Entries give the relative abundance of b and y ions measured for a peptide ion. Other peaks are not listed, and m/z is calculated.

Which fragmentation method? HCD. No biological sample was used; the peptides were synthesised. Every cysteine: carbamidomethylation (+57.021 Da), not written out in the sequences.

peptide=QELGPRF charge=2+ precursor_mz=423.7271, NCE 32
166.086  3 y1
238.634  1 y4^2
258.108  4 b2
295.176  2 y5^2
322.187  2 y2
341.188  39 b6^2
419.240  27 y3
476.262  100 y4
589.346  69 y5
718.388  10 y6

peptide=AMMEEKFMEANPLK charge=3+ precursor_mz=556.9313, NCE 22
203.085  17 b2
334.125  2 b3
357.250  2 y3
471.293  1 y4
539.292  2 y9^2
542.330  3 y5
603.813  8 y10^2
668.334  18 y11^2
671.372  5 y6
733.855  100 y12^2
799.375  6 y13^2
802.413  3 y7
867.374  2 b7
949.481  2 y8

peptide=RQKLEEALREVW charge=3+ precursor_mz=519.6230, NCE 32
205.097  37 y1
263.677  17 b4^2
285.167  17 b2
304.166  4 y2
328.198  14 b5^2
392.719  8 b6^2
413.262  36 b3
428.238  7 b7^2
484.780  2 b8^2
526.346  15 b4
562.830  17 b9^2
589.309  18 y4
627.352  100 b10^2
636.851  3 y10^2
655.389  14 b5
676.886  77 b11^2
702.393  38 y5
773.430  56 y6
784.431  5 b6
855.468  2 b7
902.473  44 y7
1031.516  20 y8
1144.600  2 y9

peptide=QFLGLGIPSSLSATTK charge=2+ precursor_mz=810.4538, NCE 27
276.134  16 b2
349.208  2 y3
389.218  13 b3
420.245  2 y4
446.240  9 b4
507.277  4 y5
559.324  6 b5
616.345  8 b6
620.361  1 y6
707.393  2 y7
729.429  10 b7
794.425  2 y8
891.478  100 y9
1004.562  8 y10
1061.584  41 y11
1174.668  7 y12
1231.689  22 y13
1344.773  13 y14

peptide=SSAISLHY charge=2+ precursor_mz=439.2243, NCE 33
175.071  17 b2
182.081  100 y1
246.108  4 b3
319.140  63 y2
432.224  7 y3
519.256  24 y4
632.340  18 y5
703.377  13 y6
790.409  2 y7

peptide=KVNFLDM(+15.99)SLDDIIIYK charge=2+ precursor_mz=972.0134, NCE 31
147.113  26 y1
228.171  6 b2
310.176  100 y2
342.214  10 b3
423.260  58 y3
489.282  10 b4
536.344  23 y4
602.366  23 b5
647.803  35 b11^2
649.428  19 y5
704.345  16 b12^2
717.393  32 b6
760.887  6 b13^2
764.455  10 y6
864.428  6 b7
879.482  6 y7
951.460  6 b8
992.566  6 y8
1064.544  6 b9
1079.598  13 y9
1179.571  13 b10
1226.634  16 y10
1294.598  32 b11
1341.661  19 y11
1407.682  32 b12
1454.745  13 y12
1520.766  29 b13
1601.813  6 y13
1633.851  13 b14

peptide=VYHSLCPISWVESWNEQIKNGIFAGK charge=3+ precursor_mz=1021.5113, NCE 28
147.113  25 y1
204.134  42 y2
275.171  42 y3
400.198  100 b3
422.240  50 y4
487.230  42 b4
529.260  17 b9^2
592.345  17 y6
600.314  25 b5
706.388  42 y7
752.899  17 y13^2
760.345  67 b6
796.415  25 y14^2
834.483  50 y8
910.471  8 y16^2
970.482  25 b8
1003.510  17 y17^2
1047.026  17 y18^2
1075.626  25 y10
1152.095  25 y20^2
1232.110  17 y21^2
1243.593  25 b10
1288.652  25 y22^2
1318.711  17 y12
1332.168  17 y23^2
1342.661  25 b11
1591.823  17 y14